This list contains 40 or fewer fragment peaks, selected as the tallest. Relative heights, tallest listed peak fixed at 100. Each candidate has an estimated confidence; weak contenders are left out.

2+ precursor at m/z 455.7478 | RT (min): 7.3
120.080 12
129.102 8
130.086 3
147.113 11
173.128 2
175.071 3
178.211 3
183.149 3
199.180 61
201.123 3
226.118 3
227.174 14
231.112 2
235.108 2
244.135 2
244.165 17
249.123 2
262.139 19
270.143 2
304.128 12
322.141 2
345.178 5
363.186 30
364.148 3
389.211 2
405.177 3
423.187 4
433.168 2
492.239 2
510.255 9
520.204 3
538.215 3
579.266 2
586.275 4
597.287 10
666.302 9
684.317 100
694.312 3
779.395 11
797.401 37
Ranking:
#1 ILSSFTDK (prob. 99%)
Modified residues: none
Elemental formula: C41H67N9O14
Precursor mass error: +0.3 ppm
Share of listed intensity explained: 88%
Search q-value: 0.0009
Assignments:
120.080 12 imm(F)
129.102 8 y1-18
130.086 3 y1-17
147.113 11 y1
173.128 2 int LS-28
175.071 3 int SS
178.211 3 ?
183.149 3 ?
199.180 61 a2
201.123 3 int LS
226.118 3 ?
227.174 14 b2
231.112 2 int FT-18
235.108 2 int SF
244.135 2 ?
244.165 17 ?
249.123 2 int FT
262.139 19 y2
270.143 2 ?
304.128 12 int SSF-18
322.141 2 int SSF
345.178 5 y3-18
363.186 30 y3
364.148 3 int FTD
389.211 2 ?
405.177 3 ?
423.187 4 int SSFT
433.168 2 ?
492.239 2 y4-18
510.255 9 y4
520.204 3 ?
538.215 3 ?
579.266 2 ?
586.275 4 ?
597.287 10 y5
666.302 9 y6-18
684.317 100 y6
694.312 3 ?
779.395 11 y7-18
797.401 37 y7

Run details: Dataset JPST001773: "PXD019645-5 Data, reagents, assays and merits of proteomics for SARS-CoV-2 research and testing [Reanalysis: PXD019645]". Digestion: trypsin. Instrument for these spectra: Orbitrap Fusion Lumos.